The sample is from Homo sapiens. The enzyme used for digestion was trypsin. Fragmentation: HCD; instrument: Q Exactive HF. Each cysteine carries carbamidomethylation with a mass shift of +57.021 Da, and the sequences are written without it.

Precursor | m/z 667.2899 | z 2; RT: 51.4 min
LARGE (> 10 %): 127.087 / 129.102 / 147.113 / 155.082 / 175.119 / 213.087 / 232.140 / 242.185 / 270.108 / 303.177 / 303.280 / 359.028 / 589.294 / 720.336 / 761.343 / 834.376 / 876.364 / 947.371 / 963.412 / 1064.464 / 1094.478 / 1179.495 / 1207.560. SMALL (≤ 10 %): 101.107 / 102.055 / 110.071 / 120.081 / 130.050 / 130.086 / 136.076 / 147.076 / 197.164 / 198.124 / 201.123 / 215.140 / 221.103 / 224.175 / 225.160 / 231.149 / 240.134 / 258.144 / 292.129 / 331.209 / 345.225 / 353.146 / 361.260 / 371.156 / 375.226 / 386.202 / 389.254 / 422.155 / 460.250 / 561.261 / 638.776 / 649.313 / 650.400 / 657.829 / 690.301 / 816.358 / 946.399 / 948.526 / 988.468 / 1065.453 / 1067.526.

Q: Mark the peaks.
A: {"Imm-E": 102.06, "a2": 127.09, "b2": 155.08, "y1": 175.12, "y2": 232.14, "b3": 270.11, "y3": 331.21, "b4-H2O": 353.15, "b4": 371.16, "y4": 460.25, "y5": 589.29, "y11(2+)": 638.78, "y6": 720.34, "y7": 834.38, "y8-NH3": 946.40, "y8": 963.41, "y9": 1064.46, "y10": 1179.50}

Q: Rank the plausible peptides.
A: GPDTENMEEVGR
Match confidence: very strong
Runners-up: n/a

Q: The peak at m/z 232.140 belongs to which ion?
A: That peak, m/z 232.140, is y2: the last 2 residues (GR), charge 1+.

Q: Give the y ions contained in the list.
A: y1, y2, y3, y4, y5, y6, y7, y8, y9, y10 and y11.

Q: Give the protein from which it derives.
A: Multiple epidermal growth factor-like domains protein 8 (MEGF8, Q7Z7M0), residues 760 to 771.

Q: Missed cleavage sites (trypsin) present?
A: Missed cleavages: none.